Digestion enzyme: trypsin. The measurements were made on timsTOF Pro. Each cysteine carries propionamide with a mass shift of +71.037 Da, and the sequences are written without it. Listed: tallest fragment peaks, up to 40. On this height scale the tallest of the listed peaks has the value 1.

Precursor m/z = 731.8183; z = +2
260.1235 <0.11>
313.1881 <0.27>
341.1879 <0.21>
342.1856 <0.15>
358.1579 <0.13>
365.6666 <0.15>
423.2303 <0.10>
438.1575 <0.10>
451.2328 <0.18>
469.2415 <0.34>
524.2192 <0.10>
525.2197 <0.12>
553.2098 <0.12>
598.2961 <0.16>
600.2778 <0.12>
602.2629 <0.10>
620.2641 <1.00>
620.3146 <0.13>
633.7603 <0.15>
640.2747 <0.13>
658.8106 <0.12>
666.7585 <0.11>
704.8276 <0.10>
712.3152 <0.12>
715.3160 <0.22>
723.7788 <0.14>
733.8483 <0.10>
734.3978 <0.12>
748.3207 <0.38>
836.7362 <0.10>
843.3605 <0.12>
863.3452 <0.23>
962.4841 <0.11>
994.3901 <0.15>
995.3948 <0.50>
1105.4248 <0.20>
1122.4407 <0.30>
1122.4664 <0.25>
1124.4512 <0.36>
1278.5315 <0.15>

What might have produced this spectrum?
PSGVQMDQPCCR
ID confidence: 0.99
Other candidates: -

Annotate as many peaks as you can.
y4 620.2641; y5 748.3207; y6 863.3452; y7 994.3901; y8 1122.4407; y10 1278.5315; b4 341.1879; b5 469.2415; b6 600.2778; b7 715.3160; b8 843.3605; y8-NH3 1105.4248; y8-NH3++ 553.2098; y9-H2O++ 602.2629; b5-H2O 451.2328; a4 313.1881